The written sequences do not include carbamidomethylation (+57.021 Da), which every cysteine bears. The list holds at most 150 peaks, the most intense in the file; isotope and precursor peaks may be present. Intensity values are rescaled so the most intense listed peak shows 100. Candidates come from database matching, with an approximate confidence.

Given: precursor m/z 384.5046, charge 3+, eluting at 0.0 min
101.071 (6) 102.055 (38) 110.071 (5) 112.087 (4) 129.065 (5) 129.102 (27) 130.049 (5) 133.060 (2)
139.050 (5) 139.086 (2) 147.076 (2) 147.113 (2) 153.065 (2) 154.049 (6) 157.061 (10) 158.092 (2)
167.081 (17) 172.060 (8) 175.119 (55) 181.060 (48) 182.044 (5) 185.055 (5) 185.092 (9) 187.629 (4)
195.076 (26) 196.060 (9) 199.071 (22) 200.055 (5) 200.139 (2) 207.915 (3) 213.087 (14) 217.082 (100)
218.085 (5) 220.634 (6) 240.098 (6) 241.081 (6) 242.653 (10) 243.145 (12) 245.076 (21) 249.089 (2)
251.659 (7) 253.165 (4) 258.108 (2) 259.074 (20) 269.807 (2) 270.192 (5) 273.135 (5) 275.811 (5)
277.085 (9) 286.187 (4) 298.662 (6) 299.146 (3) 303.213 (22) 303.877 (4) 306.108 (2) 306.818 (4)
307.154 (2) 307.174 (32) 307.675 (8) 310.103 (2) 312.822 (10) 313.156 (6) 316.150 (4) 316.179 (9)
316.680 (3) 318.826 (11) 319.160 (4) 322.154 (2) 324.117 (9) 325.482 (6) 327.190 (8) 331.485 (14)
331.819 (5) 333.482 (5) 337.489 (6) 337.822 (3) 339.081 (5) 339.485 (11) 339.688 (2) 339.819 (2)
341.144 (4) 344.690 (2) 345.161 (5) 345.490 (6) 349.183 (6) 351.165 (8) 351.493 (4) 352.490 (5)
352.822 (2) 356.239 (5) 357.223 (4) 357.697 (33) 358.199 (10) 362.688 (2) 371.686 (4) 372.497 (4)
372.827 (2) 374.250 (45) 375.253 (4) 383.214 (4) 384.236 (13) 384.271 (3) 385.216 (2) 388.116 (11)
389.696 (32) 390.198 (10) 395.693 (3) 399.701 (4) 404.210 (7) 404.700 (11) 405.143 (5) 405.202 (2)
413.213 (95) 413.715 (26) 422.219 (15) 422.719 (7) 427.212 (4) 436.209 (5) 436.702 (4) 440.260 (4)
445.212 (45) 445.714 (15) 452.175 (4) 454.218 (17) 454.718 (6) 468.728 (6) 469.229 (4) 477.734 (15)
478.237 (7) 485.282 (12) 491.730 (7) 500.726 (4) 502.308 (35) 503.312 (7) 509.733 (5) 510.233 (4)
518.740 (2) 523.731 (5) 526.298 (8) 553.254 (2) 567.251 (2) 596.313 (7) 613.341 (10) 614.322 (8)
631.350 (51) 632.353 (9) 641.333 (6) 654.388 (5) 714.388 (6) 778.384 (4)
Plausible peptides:
1. DEEM[+15.9949]EQAKR, near certain
Calculated mass: 1150.4925 Da | Precursor error: -0.4 ppm | Bonds covered: 8 of 8 | Measured neutral mass: 1150.492 Da | Order taken from the database: none
What each peak is:
175.12: y1
303.21: y2
374.25: y3
187.63: y3^2
502.31: y4
251.66: y4^2
631.35: y5
316.18: y5^2
778.38: y6
389.70: y6^2
454.22: y7^2
518.74: y8^2
245.08: b2
158.09: y1-17
286.19: y2-17
356.24: y3-18
357.22: y3-17
485.28: y4-17
243.15: y4-17^2
613.34: y5-18
614.32: y5-17
307.17: y5-18^2
714.39: y6-64
357.70: y6-64^2
422.22: y7-64^2
445.21: y7-18^2
509.73: y8-18^2
217.08: a2
200.14: internal-AK
240.10: internal-EQ-18
249.09: internal-EM[+15.9949]-28
258.11: internal-EQ
259.07: internal-EM[+15.9949]-18
277.09: internal-EM[+15.9949]
405.14: internal-M[+15.9949]EQ
101.07: immonium Q
102.06: immonium E
112.09: immonium R-17
218.09: a2 iso1
307.68: y5-18^2 iso1
316.68: y5^2 iso1
358.20: y6-64^2 iso1
375.25: y3 iso1
390.20: y6^2 iso1
422.72: y7-64^2 iso1
445.71: y7-18^2 iso1
454.72: y7^2 iso1
503.31: y4 iso1
510.23: y8-18^2 iso1
632.35: y5 iso1

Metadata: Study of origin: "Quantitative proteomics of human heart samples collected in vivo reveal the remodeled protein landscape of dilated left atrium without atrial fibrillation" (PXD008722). Organism: Homo sapiens. The sample: material: right atrium biopsy; clinical group: mitral valve regurgitation; fraction: 2. The peptides result from digestion with trypsin. Acquired on Q Exactive with HCD.